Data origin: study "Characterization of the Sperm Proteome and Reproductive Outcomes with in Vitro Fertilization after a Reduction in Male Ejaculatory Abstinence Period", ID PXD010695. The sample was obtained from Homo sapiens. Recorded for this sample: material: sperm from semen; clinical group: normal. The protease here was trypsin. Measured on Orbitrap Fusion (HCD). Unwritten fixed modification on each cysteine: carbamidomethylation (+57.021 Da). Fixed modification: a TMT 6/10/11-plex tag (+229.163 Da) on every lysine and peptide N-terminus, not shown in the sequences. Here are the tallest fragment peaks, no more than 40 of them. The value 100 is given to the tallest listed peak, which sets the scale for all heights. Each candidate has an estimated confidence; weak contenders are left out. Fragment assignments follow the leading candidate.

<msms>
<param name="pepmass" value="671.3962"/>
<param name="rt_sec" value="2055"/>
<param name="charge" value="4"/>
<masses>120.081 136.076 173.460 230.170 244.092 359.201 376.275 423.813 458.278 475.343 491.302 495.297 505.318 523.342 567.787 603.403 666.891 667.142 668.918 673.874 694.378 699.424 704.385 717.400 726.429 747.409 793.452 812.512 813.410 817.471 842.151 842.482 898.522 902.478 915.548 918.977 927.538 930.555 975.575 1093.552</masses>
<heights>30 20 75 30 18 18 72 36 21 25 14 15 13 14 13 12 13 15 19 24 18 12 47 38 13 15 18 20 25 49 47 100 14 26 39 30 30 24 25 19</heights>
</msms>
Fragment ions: y1 (376.275); y3²⁺ (423.813); immonium F (120.081); tag ion (230.170); b11²⁺ (918.977); b7²⁺ (673.874); y7²⁺ (668.918); b4²⁺ (495.297); p-NH3⁴⁺ (667.142); b8²⁺ (747.409); p-H2O⁴⁺ (666.891); y8²⁺ (726.429)
Peptide matches:
1. KLCELEDFVEDLKK (highly likely)
Chemical formula: C110[13C]16H208N22[15N]4O34S; Monoisotopic mass: 2681.5485 Da; Precursor mass error: +2.7 ppm; Intensity explained: 28%; Bonds covered: 6 of 13; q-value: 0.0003; Species: Homo sapiens; Measured neutral mass: 2681.556 Da; Residues whose order the peaks leave open: K1-E4, L5-E6, V9-D11, L12-K13